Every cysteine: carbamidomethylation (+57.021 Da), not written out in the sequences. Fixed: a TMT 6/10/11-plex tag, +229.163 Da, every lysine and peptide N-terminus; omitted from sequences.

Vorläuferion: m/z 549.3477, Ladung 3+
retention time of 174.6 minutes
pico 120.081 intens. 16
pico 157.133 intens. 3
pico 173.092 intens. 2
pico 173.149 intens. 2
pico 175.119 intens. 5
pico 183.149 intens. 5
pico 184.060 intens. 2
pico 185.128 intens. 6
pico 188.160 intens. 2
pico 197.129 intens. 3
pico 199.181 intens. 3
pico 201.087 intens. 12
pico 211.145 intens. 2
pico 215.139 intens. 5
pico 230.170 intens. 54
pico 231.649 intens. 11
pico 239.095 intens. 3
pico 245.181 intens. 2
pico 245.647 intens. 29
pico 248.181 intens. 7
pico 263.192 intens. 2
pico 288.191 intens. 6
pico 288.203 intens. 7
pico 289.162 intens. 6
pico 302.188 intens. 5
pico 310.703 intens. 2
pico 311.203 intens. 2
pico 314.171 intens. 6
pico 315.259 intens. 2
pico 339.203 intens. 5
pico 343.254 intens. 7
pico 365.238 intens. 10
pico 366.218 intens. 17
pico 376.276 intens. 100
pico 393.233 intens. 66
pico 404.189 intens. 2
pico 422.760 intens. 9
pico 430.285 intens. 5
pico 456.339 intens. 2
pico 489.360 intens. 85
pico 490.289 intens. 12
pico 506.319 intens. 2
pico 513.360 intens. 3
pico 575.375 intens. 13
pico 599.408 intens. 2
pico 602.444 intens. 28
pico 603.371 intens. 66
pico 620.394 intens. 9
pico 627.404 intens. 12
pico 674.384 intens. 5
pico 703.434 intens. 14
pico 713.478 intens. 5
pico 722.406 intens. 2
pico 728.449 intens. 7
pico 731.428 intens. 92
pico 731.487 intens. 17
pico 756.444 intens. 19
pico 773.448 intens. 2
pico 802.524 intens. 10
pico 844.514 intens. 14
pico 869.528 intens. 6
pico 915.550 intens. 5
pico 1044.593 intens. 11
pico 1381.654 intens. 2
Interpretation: YPLQLAELLK
Probability: 99%
Calculated monoisotopic mass: 1645.0220 Da
Share of listed intensity explained: 75%
Bonds covered: 9 of 9
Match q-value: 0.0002
Observed mass: 1645.021 Da
Marked peaks:
m/z 157.13: internal-LA-CO
m/z 173.09: internal-AE-CO
m/z 183.15: internal-PL-CO
m/z 185.13: internal-LA
m/z 201.09: internal-AE
m/z 211.15: internal-PL
m/z 230.17: intact tag
m/z 245.18: y2++
m/z 314.17: internal-LAE
m/z 339.20: internal-PLQ
m/z 365.24: a1+
m/z 376.28: y1+
m/z 393.23: b1+
m/z 489.36: y2+
m/z 490.29: b2+
m/z 575.38: a3+
m/z 602.44: y3+
m/z 603.37: b3+
m/z 627.40: y9++
m/z 703.43: a4+
m/z 713.48: y4-H2O+
m/z 731.43: b4+
m/z 731.49: y4+
m/z 802.52: y5+
m/z 844.51: b5+
m/z 915.55: b6+
m/z 1044.59: b7+

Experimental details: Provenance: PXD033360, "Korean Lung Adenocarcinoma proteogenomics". organism=Homo sapiens. Recorded for this sample: material: lung tissue; clinical group: never-smoker lung adenocarcinoma without EGFR or ALK alteration; extract: tryptic peptides, high-pH reversed-phase fraction, global proteome; fraction: 1. The peptides result from digestion with trypsin. Run on Q Exactive, fragmented with HCD.